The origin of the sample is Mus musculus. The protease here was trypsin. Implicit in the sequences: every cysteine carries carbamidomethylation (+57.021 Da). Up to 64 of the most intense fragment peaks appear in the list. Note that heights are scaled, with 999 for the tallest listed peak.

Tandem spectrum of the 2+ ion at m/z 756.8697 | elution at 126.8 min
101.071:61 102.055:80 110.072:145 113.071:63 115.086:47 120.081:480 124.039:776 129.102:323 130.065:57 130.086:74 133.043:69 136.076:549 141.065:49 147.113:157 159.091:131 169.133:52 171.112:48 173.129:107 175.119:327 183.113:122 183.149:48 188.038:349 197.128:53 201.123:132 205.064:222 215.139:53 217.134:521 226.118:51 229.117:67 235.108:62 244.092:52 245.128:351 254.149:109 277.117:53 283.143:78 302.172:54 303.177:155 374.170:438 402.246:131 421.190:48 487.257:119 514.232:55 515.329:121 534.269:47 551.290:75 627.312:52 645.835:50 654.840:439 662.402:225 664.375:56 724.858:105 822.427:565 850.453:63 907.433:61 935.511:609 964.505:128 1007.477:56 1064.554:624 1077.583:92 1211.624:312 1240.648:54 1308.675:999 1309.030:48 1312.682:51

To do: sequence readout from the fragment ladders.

Precursor neutral mass is 1511.725 Da (m/z 756.8697, charge state 2+).

The y ions, taken from the C-terminus, build up from water plus a proton (19.018):
y1 175.119: +156.101 = R
y2 303.177: +128.058 = Q
y3 402.246: +99.069 = V
y4 515.329: +113.083 = L/I
y5 662.402: +147.073 = F
y6 822.427: +160.025 = C(+57.02)
y7 935.511: +113.084 = L/I
y8 1064.554: +129.043 = E
y9 1211.624: +147.070 = F
y10 1308.675: +97.051 = P
From the end of the y ladder to the whole peptide (MH+): 204.06 = tentatively G + M(+15.99), order unknown

Putting the steps together: (204.06 Da)PFELCFLVQR. This is not a full sequence. Read L as L or I.

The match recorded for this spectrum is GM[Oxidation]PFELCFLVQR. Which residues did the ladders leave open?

204.06: GM[Oxidation], 204.057 by calculation
The whole peptide comes to 1511.726 Da, against 1511.725 measured.

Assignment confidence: 99%
Assigned peaks: 101.071 (immonium Q); 102.055 (immonium E); 120.081 (immonium F); 133.043 (immonium C(cam)); 141.065 (b2-64); 175.119 (y1); 205.064 (b2); 217.134 (int. PF-28); 245.128 (int. PF); 277.117 (int. FE); 303.177 (y2); 374.170 (int. PFE); 402.246 (y3); 421.190 (int. LCF); 487.257 (int. PFEL); 514.232 (b5-64); 515.329 (y4); 627.312 (b6-64); 645.835 (y10-18^2+); 654.840 (y10^2+); 662.402 (y5); 822.427 (y6); 935.511 (y7); 1064.554 (y8); 1211.624 (y9); 1308.675 (y10)